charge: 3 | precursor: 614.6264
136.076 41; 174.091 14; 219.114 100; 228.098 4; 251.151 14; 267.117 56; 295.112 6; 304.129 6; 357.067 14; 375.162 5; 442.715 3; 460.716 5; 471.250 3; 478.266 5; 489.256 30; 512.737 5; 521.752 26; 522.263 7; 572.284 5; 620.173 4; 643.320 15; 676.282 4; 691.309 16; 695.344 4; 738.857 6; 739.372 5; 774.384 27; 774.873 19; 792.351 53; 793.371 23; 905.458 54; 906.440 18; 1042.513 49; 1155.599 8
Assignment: YMASSFLHLTSDQWR - low; or FM(ox)ASSFLHLTSDQWR - very low
Different peptides fit this precursor.
Neutral mass: 1840.857 Da
Assigned peaks under the best match: 136.076 is Y immonium, 251.151 is int LH, 267.117 is a2, 295.112 is b2, 489.256 is y3, 521.752 is y8^2, 643.320 is y10-NH3^2, 691.309 is y5, 695.344 is y11^2, 738.857 is y12^2, 774.384 is y13^2, 792.351 is y6, 905.458 is y7, 1042.513 is y8, 1155.599 is y9

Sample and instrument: Sampled organism(s): Mus musculus. Experimental condition: material: plasma-derived exosomes; treatment: untreated. The proteins had been digested by trypsin. MS used: Q Exactive.